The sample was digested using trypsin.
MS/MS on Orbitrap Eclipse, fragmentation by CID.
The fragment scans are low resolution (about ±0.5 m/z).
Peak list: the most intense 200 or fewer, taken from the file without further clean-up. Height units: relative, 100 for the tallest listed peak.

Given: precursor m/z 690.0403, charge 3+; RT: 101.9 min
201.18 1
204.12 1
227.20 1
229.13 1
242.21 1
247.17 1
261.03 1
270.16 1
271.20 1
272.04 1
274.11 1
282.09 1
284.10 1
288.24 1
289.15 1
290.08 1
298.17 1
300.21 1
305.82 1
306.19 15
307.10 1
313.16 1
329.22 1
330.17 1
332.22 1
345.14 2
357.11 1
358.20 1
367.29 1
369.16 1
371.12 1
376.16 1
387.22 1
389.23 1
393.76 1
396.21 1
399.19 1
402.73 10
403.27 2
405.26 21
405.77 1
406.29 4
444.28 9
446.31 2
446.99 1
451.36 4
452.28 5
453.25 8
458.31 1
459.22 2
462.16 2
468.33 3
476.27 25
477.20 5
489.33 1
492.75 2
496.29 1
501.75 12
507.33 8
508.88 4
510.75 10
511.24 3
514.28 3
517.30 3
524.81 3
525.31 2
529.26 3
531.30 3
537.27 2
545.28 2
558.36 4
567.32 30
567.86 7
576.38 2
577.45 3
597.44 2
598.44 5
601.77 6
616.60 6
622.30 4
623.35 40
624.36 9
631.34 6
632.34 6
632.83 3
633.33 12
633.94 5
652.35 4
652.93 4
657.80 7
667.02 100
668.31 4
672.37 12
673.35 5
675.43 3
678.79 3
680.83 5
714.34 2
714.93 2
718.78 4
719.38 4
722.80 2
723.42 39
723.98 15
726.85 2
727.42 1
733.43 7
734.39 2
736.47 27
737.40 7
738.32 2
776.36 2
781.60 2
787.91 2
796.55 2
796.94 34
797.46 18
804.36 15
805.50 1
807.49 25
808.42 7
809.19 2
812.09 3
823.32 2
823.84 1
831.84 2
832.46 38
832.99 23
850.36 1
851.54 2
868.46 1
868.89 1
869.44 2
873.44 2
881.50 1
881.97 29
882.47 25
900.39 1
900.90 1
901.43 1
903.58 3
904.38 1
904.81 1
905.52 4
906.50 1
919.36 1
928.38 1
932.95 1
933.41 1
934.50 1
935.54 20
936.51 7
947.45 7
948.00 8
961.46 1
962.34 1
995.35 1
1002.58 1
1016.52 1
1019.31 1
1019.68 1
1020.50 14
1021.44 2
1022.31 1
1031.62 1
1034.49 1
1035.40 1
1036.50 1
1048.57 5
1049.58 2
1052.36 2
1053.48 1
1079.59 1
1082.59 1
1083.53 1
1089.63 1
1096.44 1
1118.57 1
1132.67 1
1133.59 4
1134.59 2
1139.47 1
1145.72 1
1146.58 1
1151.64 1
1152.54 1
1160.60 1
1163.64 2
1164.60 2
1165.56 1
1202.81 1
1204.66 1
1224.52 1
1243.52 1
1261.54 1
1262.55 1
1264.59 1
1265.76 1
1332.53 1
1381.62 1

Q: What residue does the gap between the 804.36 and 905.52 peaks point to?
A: The two peaks differ by 101.16; this matches threonine (T), residue mass 101.05.

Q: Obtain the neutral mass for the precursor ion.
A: With 1.00728 as the proton mass, (m/z − 1.00728) × 3 = 2067.099 Da.

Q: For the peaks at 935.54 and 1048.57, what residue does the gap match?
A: The gap amounts to 113.03; the matching residue is leucine or isoleucine (L/I) at residue mass 113.08.

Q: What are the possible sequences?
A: [+304.2071]-TTPEATDLQALFAVMR
Match probability: 0.99
Could also be: none in contention

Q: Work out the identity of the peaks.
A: 306.19 y2; 402.73 b5²⁺; 405.26 y3; 468.33 y8²⁺; 476.27 y4; 477.20 y4+i; 507.33 b2; 510.75 b7²⁺; 524.81 y9²⁺; 558.36 b8-H2O²⁺; 567.32 b8²⁺; 576.38 a3; 623.35 y5; 624.36 y5+i; 631.34 b9²⁺; 633.33 y11²⁺; 667.02 b10²⁺; 668.31 y12²⁺; 719.38 y6-NH3; 723.42 b11²⁺; 733.43 b4; 734.39 b4+i; 736.47 y6; 737.40 y6+i; 796.94 b12²⁺; 804.36 b5; 805.50 b5+i; 807.49 y7; 808.42 y7+i; 881.97 b14²⁺; 905.52 b6; 906.50 b6+i; 935.54 y8; 936.51 y8+i; 948.00 b15²⁺; 1020.50 b7; 1021.44 b7+i; 1048.57 y9; 1049.58 y9+i; 1133.59 b8; 1134.59 b8+i

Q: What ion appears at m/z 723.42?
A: m/z 723.42: b11²⁺, the first 11 residues (TTPEATDLQAL), charge 2+.

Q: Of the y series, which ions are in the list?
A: y2, y3, y4, y5, y6, y7, y8, y9, y11 and y12.